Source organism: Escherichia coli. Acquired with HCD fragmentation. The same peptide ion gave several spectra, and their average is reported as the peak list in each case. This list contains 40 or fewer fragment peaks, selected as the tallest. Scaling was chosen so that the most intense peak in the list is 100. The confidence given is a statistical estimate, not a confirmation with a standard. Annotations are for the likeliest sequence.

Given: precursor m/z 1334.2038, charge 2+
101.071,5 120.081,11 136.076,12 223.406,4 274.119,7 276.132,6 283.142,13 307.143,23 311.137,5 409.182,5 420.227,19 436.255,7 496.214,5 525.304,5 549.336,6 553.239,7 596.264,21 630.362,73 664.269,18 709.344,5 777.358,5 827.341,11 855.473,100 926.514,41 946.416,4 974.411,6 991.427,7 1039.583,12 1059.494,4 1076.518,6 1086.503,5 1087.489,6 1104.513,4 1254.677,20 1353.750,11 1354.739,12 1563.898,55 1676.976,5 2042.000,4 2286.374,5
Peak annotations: 101.071 Imm-Q | 120.081 Imm-F | 136.076 Imm-Y | 274.119 int. LC[Carbamidomethyl] | 276.132 int. FQ | 283.142 a2+ | 307.143 y2+ | 311.137 b2+ | 409.182 int. FNF | 420.227 y3+ | 436.255 int. PQPI | 496.214 b4+ | 525.304 int. PIVSQ | 549.336 int. PQPIL | 630.362 y5+ | 827.341 b7-NH3+ | 855.473 y7+ | 926.514 y8+ | 974.411 b8-NH3+ | 991.427 b8+ | 1039.583 y9+ | 1076.518 a9+ | 1086.503 b9-H2O+ | 1087.489 b9-NH3+ | 1104.513 b9+ | 1254.677 y11+ | 1353.750 y12+ | 1354.739 y12+ M+1 | 1563.898 y14+ | 1676.976 y15+
Peptide matches:
1) YFQGSFNFLPIVSQIAPQPILC[Carbamidomethyl]K 99%
Molecular formula: C127H191N29O32S; Backbone bonds with an ion: 12 of 22; Order not fixed by the main ion series: Y1-F2, Q3-G4, S5-F8, P10-I11, S13-Q14, P17-Q18, P19-I20, C22-K23